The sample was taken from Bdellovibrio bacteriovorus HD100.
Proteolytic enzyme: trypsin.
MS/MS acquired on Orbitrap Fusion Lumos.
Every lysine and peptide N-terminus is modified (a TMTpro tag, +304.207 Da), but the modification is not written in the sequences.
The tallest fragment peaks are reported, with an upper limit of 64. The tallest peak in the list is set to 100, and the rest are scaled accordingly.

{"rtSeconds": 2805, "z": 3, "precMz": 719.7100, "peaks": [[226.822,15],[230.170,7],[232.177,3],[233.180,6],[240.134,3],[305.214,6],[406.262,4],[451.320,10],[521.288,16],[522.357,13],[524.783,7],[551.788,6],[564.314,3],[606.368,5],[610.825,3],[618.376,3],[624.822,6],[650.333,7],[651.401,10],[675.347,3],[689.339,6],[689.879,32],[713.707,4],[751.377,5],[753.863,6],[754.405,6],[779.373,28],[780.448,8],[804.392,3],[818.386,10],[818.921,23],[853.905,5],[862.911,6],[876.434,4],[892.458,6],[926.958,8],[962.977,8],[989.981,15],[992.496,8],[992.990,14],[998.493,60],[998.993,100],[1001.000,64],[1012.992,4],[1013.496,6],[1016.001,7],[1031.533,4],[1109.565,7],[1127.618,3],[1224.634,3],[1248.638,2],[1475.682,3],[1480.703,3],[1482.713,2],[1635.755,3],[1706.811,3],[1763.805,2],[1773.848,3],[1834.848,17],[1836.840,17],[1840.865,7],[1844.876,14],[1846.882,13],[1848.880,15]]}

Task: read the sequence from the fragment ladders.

With a charge of 3+, the precursor at m/z 719.7100 amounts to 2156.108 Da as a neutral molecule.

From the C-terminus, the y series, with water plus one proton (19.018) as its origin:
y1 451.320: +432.302 = K(+304.21)
y2 522.357: +71.037 = A
y3 651.401: +129.044 = E
y4 780.448: +129.047 = E
y(n) 1109.565: +329.117 = a stretch that the mass alone does not identify
From the last y ion up to MH+: 1047.55 = a stretch that the mass alone does not identify

The b-ion series, read from the N-terminus, with a start of 1.007 (one proton):
b1 406.262: +405.255 = T with the terminal +304.21
b2 521.288: +115.026 = D
b3 650.333: +129.045 = E
b4 779.373: +129.040 = E
b5 892.458: +113.085 = L/I
b(n) 1248.638: +356.180 = a stretch that the mass alone does not identify
b(n) 1635.755: +387.117 = a stretch that the mass alone does not identify
b(n) 1706.811: +71.056 = A
Subtracting water and the last b ion from MH+: 432.29 = K(+304.21)

Across the two ladders, b 892.458 to the complement of y 1109.565: 156.10 = R
Across the two ladders, b 1248.638 to the complement of y 1109.565: 200.08 = maybe A + E, or C + P; order not shown
Across the two ladders, b 1248.638 to the complement of y 780.448: 129.04 = E

These steps get as far as TDEELR[200.08 Da]EEEAK, leaving the gaps open. L is written for L/I.

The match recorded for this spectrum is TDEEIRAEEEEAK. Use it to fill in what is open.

The gap of 200.08 is AE, calculated 200.080.
Total: 2156.109 Da calculated, 2156.108 Da from the precursor.

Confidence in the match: 0.99
Assignments: cleaved tag = 305.214, b1 = 406.262, y1 = 451.320, b2 = 521.288, y2 = 522.357, b6²⁺ = 524.783, b7-NH3²⁺ = 551.788, b8²⁺ = 624.822, b3 = 650.333, y3 = 651.401, b9²⁺ = 689.339, y9²⁺ = 689.879, precursor-H2O³⁺ = 713.707, a4 = 751.377, b10²⁺ = 753.863, y10²⁺ = 754.405, b4 = 779.373, y4 = 780.448, b11²⁺ = 818.386, y11²⁺ = 818.921, b12²⁺ = 853.905, y12²⁺ = 876.434, b5 = 892.458, b6-NH3 = 1031.533, y7 = 1109.565, b8 = 1248.638, b11 = 1635.755, b12 = 1706.811